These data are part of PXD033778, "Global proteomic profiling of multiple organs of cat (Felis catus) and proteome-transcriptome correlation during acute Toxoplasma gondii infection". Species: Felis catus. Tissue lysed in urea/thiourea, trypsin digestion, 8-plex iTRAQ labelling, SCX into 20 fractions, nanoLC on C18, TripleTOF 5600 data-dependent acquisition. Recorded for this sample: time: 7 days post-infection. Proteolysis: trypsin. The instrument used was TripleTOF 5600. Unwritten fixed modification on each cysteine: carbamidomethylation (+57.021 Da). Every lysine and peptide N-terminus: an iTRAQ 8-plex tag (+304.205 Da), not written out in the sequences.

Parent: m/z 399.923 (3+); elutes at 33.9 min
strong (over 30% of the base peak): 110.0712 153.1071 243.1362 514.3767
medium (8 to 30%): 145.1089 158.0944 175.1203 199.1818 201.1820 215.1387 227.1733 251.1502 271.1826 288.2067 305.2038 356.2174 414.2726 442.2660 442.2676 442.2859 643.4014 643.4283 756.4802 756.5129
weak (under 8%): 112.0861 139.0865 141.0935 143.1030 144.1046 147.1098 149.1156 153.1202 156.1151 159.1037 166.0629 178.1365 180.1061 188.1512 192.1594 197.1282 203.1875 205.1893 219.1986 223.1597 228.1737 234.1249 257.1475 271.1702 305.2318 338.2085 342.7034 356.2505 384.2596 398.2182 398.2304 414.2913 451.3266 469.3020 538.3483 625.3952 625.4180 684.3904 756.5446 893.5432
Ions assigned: 110.0712 immonium H, 112.0861 immonium R-NH3, 158.0944 y1-NH3, 175.1203 y1, 288.2067 y2, 338.2085 internal-LEL-H2O, 342.7034 b3(2+), 356.2174 internal-LEL, 384.2596 y3-NH3, 414.2726 a1, 442.2676 b1, 469.3020 internal-LELL, 514.3767 y4, 625.3952 y5-H2O, 643.4014 y5, 684.3904 b3, 756.5129 y6
Best hit: HLELLLR
ID confidence: 0.95
Elemental formula: C48[13C]7H96N15[15N]O13
Cleavages seen: 5 of 6
Precursor neutral mass: 1196.747 Da